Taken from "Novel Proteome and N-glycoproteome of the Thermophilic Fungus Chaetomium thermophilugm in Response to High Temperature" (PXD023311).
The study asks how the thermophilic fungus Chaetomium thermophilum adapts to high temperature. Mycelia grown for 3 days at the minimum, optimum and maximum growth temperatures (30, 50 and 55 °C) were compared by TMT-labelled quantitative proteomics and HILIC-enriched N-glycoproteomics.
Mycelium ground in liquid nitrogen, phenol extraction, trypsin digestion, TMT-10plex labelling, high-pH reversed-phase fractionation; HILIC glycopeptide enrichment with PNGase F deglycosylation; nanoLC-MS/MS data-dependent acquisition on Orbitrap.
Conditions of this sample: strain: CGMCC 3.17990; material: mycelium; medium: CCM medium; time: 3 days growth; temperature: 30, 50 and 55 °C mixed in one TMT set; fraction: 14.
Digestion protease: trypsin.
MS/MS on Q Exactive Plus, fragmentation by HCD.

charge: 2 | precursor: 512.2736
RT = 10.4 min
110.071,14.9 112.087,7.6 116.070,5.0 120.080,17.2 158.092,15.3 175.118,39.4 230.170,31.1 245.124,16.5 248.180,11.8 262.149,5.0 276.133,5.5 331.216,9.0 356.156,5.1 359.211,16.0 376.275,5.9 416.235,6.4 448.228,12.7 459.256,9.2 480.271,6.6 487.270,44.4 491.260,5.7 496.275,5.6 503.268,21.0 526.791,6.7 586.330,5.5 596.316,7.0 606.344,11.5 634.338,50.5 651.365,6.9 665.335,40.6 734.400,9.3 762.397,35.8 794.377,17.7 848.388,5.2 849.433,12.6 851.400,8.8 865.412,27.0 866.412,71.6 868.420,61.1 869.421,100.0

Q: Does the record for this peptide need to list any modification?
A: Yes, it carries a TMT 6/10/11-plex tag on the N-terminus.

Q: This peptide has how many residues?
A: Residue count: 7.

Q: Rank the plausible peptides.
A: (tmt)-EGAFQSR
Confidence in the match: high
Other contenders: n/a

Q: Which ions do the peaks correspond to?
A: y1 175.118, y2 262.149, y6 665.335, b1 359.211, b2 416.235, b3 487.270, b4 634.338, b5 762.397, b6 849.433, y1-NH3 158.092, y2-NH3 245.124, a1 331.216, a4 606.344, a5 734.400, precursor-H2O 2+ 503.268, internal FQ 276.133, imm(R-NH3) 112.087, imm(F) 120.080, intact tag 230.170